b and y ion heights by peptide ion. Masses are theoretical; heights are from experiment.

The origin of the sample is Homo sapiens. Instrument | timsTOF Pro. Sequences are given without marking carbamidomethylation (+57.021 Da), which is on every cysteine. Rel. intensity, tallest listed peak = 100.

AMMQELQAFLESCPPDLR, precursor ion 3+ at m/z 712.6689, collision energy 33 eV
299.171: 78 = y5^2 | 462.184: 66 = b4 | 597.336: 100 = y5 | 704.311: 43 = b6 | 716.848: 76 = y12^2 | 757.366: 46 = y6 | 832.369: 39 = b7 | 844.398: 58 = y7 | 903.406: 60 = b8 | 973.441: 87 = y8
1304.630: 23 = y11

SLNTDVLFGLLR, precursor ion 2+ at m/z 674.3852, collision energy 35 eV
315.166: 67 = b3 | 401.287: 63 = y3 | 416.214: 74 = b4 | 458.309: 100 = y4 | 531.241: 94 = b5 | 605.377: 96 = y5 | 630.309: 41 = b6 | 718.461: 100 = y6 | 817.529: 93 = y7 | 890.462: 60 = b8
932.556: 76 = y8 | 947.483: 51 = b9 | 1033.604: 42 = y9 | 1147.647: 41 = y10

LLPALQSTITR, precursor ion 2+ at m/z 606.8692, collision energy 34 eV
389.251: 23 = y3 | 490.298: 39 = y4 | 577.330: 21 = y5 | 705.389: 16 = y6 | 818.473: 63 = y7 | 889.510: 35 = y8 | 986.563: 100 = y9

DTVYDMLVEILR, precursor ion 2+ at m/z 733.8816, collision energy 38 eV
316.150: 70 = b3 | 401.287: 100 = y3 | 530.330: 71 = y4 | 629.398: 69 = y5 | 742.482: 57 = y6 | 873.523: 58 = y7 | 988.550: 71 = y8 | 1151.613: 48 = y9 | 1250.681: 45 = y10

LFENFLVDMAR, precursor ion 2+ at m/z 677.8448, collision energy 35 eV
261.160: 38 = b2 | 377.197: 30 = y3 | 390.202: 100 = b3 | 492.223: 75 = y4 | 504.245: 97 = b4 | 591.292: 82 = y5 | 651.314: 60 = b5 | 704.376: 91 = y6 | 851.444: 55 = y7 | 965.487: 70 = y8
1094.530: 40 = y9 | 1241.598: 48 = y10

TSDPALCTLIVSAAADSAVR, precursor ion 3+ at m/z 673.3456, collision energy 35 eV
472.204: 73 = b5 | 547.283: 77 = y5 | 585.288: 77 = b6 | 618.321: 71 = y6 | 689.358: 41 = y7 | 745.319: 100 = b7 | 760.395: 34 = y8 | 846.366: 63 = b8 | 847.427: 47 = y9 | 946.495: 52 = y10
1059.579: 86 = y11

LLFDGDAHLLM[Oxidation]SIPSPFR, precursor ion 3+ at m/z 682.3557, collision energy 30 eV
489.271: 30 = b4 | 506.272: 28 = y4 | 546.292: 16 = b5 | 548.295: 37 = b10^2 | 603.325: 97 = y5 | 621.813: 29 = b11^2 | 665.329: 40 = b12^2 | 692.874: 32 = y12^2 | 716.409: 16 = y6 | 721.871: 33 = b13^2
778.898: 25 = y14^2 | 803.441: 20 = y7 | 836.412: 100 = y15^2 | 869.415: 16 = b8 | 909.946: 78 = y16^2 | 950.476: 33 = y8 | 982.499: 19 = b9 | 1176.645: 33 = y10 | 1329.651: 23 = b12

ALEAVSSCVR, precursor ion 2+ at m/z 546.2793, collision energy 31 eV
314.171: 70 = b3 | 385.208: 72 = b4 | 434.218: 43 = y3 | 521.250: 60 = y4 | 608.282: 56 = y5 | 658.341: 83 = b7 | 707.350: 100 = y6 | 778.388: 91 = y7 | 907.430: 32 = y8

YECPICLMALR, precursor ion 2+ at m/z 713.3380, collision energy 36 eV
293.113: 72 = b2 | 359.240: 89 = y3 | 453.144: 77 = b3 | 603.365: 86 = y5 | 663.281: 79 = b5 | 763.395: 49 = y6 | 823.311: 46 = b6 | 876.479: 100 = y7 | 973.532: 34 = y8 | 1133.563: 18 = y9

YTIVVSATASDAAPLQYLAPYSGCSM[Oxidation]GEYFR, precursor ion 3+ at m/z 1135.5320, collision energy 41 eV
576.339: 61 = b5 | 734.408: 55 = b7 | 735.295: 98 = y12^2 | 770.813: 100 = y13^2 | 906.493: 63 = b9 | 972.916: 94 = y16^2 | 1065.413: 55 = y8 | 1077.985: 69 = y18^2 | 1122.434: 64 = y9 | 1179.589: 51 = b12
1209.466: 42 = y10 | 1250.051: 81 = y22^2 | 1250.626: 73 = b13 | 1415.128: 48 = y26^2 | 1469.582: 24 = y12

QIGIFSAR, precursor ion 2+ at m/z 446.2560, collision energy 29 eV
299.171: 39 = b3 | 333.188: 46 = y3 | 412.255: 30 = b4 | 480.257: 100 = y4 | 593.341: 23 = y5 | 650.362: 80 = y6

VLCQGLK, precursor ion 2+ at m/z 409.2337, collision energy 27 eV
260.197: 13 = y2 | 317.218: 21 = y3 | 445.277: 14 = y4 | 558.270: 12 = b5 | 605.308: 100 = y5 | 718.392: 64 = y6

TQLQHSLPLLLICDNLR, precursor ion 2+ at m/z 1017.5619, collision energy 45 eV
343.198: 55 = b3 | 402.246: 58 = y3 | 471.256: 40 = b4 | 517.273: 28 = y4 | 608.315: 46 = b5 | 677.304: 32 = y5 | 695.347: 71 = b6 | 790.388: 30 = y6 | 808.431: 75 = b7 | 903.472: 14 = y7
1016.556: 36 = y8 | 1018.568: 100 = b9 | 1129.640: 22 = y9 | 1226.693: 20 = y10 | 1244.736: 37 = b11 | 1339.777: 16 = y11